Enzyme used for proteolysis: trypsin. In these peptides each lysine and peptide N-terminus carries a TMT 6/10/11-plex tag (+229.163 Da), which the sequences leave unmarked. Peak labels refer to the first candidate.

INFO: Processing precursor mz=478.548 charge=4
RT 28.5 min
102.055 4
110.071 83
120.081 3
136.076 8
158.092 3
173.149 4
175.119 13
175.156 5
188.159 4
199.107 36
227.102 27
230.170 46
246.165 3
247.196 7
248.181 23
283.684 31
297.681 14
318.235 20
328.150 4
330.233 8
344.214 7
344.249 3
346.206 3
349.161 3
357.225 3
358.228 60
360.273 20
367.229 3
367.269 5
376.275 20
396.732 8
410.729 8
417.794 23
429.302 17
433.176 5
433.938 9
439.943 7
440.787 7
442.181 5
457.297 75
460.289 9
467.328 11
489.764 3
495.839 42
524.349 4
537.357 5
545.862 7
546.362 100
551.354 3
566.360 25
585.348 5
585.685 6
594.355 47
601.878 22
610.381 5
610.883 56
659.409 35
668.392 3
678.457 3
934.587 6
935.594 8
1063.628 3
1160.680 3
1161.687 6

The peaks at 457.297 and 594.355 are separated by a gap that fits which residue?
Observed difference: 137.058. Matching residue: histidine (H). Residue mass: 137.059.

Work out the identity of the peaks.
mz,ion
102.055,imm(E)
110.071,imm(H)
199.107,internal-PE-CO
227.102,internal-PE
230.170,intact tag
297.681,b3++
328.150,internal-PET
330.233,a1+
346.206,b4++
358.228,b1+
367.269,y2++
376.275,y1+
410.729,b5++
417.794,y3++
429.302,a2+
439.943,y8+++
457.297,b2+
467.328,y4++
489.764,b7++
495.839,y5++
537.357,y6-H2O++
546.362,y6++
566.360,a3+
594.355,b3+
601.878,y7-H2O++
610.883,y7++
659.409,y8++

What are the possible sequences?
{"QVHPETGVTKK": "99%"}

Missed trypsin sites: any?
1 found, after K10.

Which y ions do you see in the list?
y1, y2, y3, y4, y5, y6, y7 and y8.